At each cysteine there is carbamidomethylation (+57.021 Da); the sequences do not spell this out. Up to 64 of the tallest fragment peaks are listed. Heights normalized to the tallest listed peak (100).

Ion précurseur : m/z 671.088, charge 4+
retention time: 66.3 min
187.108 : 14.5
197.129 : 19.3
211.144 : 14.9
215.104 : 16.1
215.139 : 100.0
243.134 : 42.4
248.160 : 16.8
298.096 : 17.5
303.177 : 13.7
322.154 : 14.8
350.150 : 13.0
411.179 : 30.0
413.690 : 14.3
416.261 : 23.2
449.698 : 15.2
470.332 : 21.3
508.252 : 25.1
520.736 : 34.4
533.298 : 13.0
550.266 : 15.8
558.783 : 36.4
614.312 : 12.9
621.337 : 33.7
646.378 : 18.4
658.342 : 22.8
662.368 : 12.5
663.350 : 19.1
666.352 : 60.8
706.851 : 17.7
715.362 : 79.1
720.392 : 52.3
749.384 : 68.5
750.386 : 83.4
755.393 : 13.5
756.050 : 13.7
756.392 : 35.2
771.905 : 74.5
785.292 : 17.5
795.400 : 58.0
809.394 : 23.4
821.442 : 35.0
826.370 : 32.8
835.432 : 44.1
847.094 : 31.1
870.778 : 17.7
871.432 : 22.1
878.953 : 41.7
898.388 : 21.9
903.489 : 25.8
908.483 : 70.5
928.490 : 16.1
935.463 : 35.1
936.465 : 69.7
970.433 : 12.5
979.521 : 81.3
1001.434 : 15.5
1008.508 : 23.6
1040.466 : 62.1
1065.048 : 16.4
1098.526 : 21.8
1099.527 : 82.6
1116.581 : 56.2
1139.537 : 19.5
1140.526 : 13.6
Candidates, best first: {"AALCHLCVDVLNAQHAIESYIQR": "confident, 99%"}
Modified residues: only the fixed ones
Theoretical neutral mass: 2680.3214 Da
Cleavages seen: 18 of 22
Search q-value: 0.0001
Protein's organism: Psylliodes chrysocephalus
Observed mass: 2680.323 Da
Residues whose order the peaks leave open: L6-C7, A13-Q14, S19-Y20, Q22-R23
Annotation: 303.177: y(2); 416.261: y(3); 795.400: y(6); 908.483: y(7); 979.521: y(8); 1116.581: y(9); 658.342: y(11)²⁺; 715.362: y(12)²⁺; 771.905: y(13)²⁺; 821.442: y(14)²⁺; 878.953: y(15)²⁺; 928.490: y(16)²⁺; 1065.048: y(18)²⁺; 756.050: y(19)³⁺; 809.394: y(20)³⁺; 847.094: y(21)³⁺; 870.778: y(22)³⁺; 826.370: b(7); 413.690: b(7)²⁺; 1040.466: b(9); 520.736: b(9)²⁺; 1139.537: b(10); 1008.508: b(18)²⁺; 614.312: y(10)-NH3²⁺; 706.851: y(12)-NH3²⁺; 935.463: b(17)-NH3²⁺; 187.108: int. VD-CO; 215.104: int. VD; 215.139: int. IE-CO; 243.134: int. IE; 298.096: int. CH; 411.179: int. LCH

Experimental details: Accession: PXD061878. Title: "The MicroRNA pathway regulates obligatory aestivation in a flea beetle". Sampled organism(s): Psylliodes chrysocephalus. Experimental condition: material: whole body, adult females (pool of 4). Protease used: trypsin. The fragmentation method was HCD, and the measurements were made on Q Exactive.